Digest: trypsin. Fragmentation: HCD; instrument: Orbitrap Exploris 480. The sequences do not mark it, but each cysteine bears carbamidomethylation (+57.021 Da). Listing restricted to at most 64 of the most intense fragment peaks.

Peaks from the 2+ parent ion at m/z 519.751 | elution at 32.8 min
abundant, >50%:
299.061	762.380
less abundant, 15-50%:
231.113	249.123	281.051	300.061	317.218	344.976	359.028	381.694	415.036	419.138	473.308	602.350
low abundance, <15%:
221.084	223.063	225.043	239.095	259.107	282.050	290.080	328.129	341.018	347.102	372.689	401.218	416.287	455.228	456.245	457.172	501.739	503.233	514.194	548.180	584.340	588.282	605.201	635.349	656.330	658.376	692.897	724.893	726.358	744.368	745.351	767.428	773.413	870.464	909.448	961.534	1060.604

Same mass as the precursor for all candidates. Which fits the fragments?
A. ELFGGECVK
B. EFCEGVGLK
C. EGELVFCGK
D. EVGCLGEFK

Option: B; peptide: EFCEGVGLK.

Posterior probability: 99%
Identified fragments: 249.123 is a2; 259.107 is b2-H2O; 290.080 is CE internal; 317.218 is y3; 347.102 is CEG internal; 372.689 is y7-H2O++; 381.694 is y7++; 416.287 is y4; 419.138 is b3-H2O; 455.228 is y8++; 473.308 is y5; 548.180 is b4-H2O; 584.340 is y6-H2O; 602.350 is y6; 605.201 is b5-H2O; 744.368 is y7-H2O; 745.351 is y7-NH3; 762.380 is y7; 909.448 is y8